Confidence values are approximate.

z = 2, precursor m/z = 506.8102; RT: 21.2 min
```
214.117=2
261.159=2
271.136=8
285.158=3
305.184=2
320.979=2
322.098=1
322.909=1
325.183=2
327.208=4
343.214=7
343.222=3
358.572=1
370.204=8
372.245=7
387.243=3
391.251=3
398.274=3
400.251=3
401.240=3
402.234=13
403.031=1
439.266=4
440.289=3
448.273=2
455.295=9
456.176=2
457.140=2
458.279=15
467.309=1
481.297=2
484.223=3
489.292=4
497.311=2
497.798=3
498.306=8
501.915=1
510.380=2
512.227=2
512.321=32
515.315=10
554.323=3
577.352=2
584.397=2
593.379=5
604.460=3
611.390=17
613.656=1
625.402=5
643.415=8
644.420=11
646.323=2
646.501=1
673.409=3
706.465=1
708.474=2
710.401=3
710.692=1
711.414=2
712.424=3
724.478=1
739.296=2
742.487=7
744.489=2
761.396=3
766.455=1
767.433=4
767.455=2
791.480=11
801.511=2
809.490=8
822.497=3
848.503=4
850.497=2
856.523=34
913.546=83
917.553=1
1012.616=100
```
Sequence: VGGGVKIPTGK
P(correct): 99%
Modified residues: none; Precursor error: -1.8 ppm; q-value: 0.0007; Organism: Flavobacterium johnsoniae
Annotated peaks: b3 = 214.117 | b4 = 271.136 | y3 = 305.184 | b5 = 370.204 | y8-H2O(2+) = 391.251 | internal GVKI = 398.274 | y8(2+) = 400.251 | y4 = 402.234 | internal KIPT = 440.289 | y10-H2O(2+) = 448.273 | y5-H2O = 497.311 | precursor-H2O(2+) = 497.798 | b6 = 498.306 | y5 = 515.315 | b7-H2O = 593.379 | b7 = 611.390 | y6-H2O = 625.402 | y6 = 643.415 | y7-H2O = 724.478 | y7 = 742.487 | b9-H2O = 791.480 | b9 = 809.490 | b10-H2O = 848.503 | y9 = 856.523 | y10 = 913.546 | precursor = 1012.616

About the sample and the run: Sample source (organism): Flavobacterium johnsoniae. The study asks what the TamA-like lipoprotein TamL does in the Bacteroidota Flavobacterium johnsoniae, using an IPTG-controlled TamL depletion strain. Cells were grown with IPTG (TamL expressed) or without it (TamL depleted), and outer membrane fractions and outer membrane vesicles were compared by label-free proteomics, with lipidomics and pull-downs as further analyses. Experimental condition: medium: CYE medium. Cleaved with trypsin. Which instrument? timsTOF Pro.